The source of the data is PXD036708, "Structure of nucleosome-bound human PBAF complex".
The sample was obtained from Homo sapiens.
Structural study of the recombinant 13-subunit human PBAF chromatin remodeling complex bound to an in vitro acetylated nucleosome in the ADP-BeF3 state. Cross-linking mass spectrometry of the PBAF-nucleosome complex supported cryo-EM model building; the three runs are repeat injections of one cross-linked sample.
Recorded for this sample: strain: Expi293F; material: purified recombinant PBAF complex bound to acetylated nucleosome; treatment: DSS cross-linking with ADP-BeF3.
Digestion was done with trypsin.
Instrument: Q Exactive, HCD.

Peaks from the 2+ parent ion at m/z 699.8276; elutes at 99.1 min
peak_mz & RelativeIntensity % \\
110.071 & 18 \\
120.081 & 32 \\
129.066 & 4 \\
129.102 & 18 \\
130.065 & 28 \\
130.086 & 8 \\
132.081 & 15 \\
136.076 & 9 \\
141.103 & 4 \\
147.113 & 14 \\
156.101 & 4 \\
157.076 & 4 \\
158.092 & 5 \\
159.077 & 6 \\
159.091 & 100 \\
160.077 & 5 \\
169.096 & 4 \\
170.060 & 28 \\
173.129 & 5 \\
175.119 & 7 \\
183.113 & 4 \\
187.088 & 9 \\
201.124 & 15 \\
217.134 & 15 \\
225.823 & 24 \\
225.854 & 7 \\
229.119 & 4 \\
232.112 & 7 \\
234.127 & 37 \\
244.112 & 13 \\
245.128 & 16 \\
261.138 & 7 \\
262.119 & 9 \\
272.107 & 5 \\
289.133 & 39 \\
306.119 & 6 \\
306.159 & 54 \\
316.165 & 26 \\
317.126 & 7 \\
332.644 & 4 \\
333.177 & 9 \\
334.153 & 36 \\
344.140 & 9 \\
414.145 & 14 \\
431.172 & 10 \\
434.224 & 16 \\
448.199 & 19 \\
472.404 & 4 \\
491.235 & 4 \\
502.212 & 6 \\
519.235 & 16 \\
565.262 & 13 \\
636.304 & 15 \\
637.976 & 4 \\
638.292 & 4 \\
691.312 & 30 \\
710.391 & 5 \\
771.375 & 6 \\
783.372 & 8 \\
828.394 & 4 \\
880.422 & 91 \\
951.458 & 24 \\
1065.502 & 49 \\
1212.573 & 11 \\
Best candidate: WFNAPFAMTGEK
Confidence: secure
Modifications: none; Explained intensity: 64%; Protein match: SWI/SNF-related matrix-associated actin-dependent regulator of chromatin subfamily A member 4 (SMARCA4, P51532); Protein positions: 942-953; Protein's organism: Homo sapiens; Observed mass: 1397.641 Da; Cleavage: one end was not made by the enzyme
Fragment assignments: imm(W) 159.091 | y8 880.422 | a2 306.159 | y10 1065.502 | b2 334.153 | imm(F) 120.081 | parent-NH3(2+) 691.312 | internal APF 316.165 | y9 951.458 | b3 448.199 | y1-H2O 129.102 | b4 519.235 | y4 434.224 | internal PF 245.128 | y6 636.304 | internal PF-CO 217.134 | y1 147.113 | y5 565.262 | y11 1212.573 | b3-NH3 431.172 | internal FN 262.119 | y3 333.177 | y1-NH3 130.086 | y7 783.372 | b4-NH3 502.212 | internal TG 159.077 | internal AP 169.096 | internal AP-CO 141.103